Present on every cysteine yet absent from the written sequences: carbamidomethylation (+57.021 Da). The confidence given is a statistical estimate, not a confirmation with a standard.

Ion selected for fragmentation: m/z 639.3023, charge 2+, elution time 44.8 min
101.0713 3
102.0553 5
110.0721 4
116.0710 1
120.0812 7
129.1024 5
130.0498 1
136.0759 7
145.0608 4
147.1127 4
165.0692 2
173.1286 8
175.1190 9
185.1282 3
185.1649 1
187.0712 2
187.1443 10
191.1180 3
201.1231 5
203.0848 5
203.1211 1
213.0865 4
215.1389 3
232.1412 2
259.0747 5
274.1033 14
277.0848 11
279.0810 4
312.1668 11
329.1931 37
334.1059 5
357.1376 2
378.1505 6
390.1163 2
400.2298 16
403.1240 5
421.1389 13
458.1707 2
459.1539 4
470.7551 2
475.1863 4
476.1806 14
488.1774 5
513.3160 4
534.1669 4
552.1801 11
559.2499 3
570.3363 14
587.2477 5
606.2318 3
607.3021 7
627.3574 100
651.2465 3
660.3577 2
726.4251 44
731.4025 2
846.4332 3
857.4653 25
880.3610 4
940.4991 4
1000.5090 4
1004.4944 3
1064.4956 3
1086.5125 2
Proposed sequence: SGEM(+15.99)MVGGLAPGR, probability 99%
Mass error: -0.3 ppm
Intensity explained: 75%
Backbone bonds with an ion: 11 of 12
From protein: Glial fibrillary acidic protein (GFAP, P14136)
Position in protein: 17-29
Species: Homo sapiens
Observed mass: 1276.590 Da
Specificity: one end was not made by the enzyme
Annotation: y1 = 175.12, y2 = 232.14, y3 = 329.19, y4 = 400.23, y5 = 513.32, y6 = 570.34, y7 = 627.36, y8 = 726.43, y9 = 857.47, y10 = 1004.49, b2 = 145.06, b3 = 274.10, b4 = 421.14, b5 = 552.18, b6 = 651.25, y3-NH3 = 312.17, y10-CH4SO = 940.50, b4-CH4SO = 357.14, b4-H2O = 403.12, b5-CH4SO = 488.18, b5-H2O = 534.17, b6-CH4SO = 587.25, prec-CH4SO++ = 607.30, int LA = 185.13, int GE = 187.07, int EM(+15.99)-H2O = 259.07, int EM(+15.99) = 277.08, int M(+15.99)M = 279.08, int GEM(+15.99) = 334.11, int M(+15.99)MV = 378.15, imm E = 102.06

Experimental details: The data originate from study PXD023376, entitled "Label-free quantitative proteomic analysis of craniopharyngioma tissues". Sample origin: Homo sapiens. Sample details: material: tumor tissue; clinical group: adamantinomatous craniopharyngioma. The proteins underwent trypsin digestion. MS instrument: Q Exactive Plus | fragmentation: HCD.